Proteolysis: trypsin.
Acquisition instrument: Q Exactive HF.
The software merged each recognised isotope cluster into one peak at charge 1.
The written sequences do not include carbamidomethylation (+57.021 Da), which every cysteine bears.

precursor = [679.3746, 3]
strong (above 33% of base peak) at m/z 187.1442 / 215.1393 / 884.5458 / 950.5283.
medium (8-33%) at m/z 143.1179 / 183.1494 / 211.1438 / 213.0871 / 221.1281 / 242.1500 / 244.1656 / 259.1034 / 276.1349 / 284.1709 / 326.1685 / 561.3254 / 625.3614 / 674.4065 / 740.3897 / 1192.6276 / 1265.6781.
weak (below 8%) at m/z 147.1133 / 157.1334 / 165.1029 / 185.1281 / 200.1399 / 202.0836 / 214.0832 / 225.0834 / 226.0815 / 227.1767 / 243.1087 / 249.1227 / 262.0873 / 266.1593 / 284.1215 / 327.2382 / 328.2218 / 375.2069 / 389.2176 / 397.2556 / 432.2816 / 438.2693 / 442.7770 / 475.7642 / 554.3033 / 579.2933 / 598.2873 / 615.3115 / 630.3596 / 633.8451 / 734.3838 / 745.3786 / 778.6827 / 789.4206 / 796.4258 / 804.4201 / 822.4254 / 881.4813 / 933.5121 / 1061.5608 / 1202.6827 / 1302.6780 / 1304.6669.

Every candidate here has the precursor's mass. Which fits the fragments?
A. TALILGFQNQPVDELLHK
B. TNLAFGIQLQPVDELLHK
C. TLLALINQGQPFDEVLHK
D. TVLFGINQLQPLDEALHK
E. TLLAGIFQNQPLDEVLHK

E
Count of matched b and y ions: 7 for A, 5 for B, 7 for C, 3 for D and 11 for E.

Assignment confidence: confident, 99%
Peak identities:
| m/z | ion |
|---|---|
| 187.1442 | a2 |
| 950.5283 | y8 |
| 215.1393 | b2 |
| 276.1349 | internal FQ |
| 326.1685 | internal PLD |
| 1192.6276 | y10 |
| 284.1709 | y2 |
| 183.1494 | internal PL-28 |
| 211.1438 | internal PL |
| 242.1500 | internal LAG |
| 625.3614 | y5 |
| 740.3897 | y6 |
| 734.3838 | y12^2+ |
| 328.2218 | b3 |
| 1061.5608 | y9-17 |
| 147.1133 | y1 |
| 243.1087 | internal QN |
| 397.2556 | y3 |
| 933.5121 | y8-17 |
| 266.1593 | y2-18 |
| 185.1281 | internal LA |
| 438.2693 | b5-18 |
| 389.2176 | internal IFQ |
| 1302.6780 | y11-18 |
| 227.1767 | internal LL |
| 157.1334 | internal LA-28 |
| 475.7642 | y8^2+ |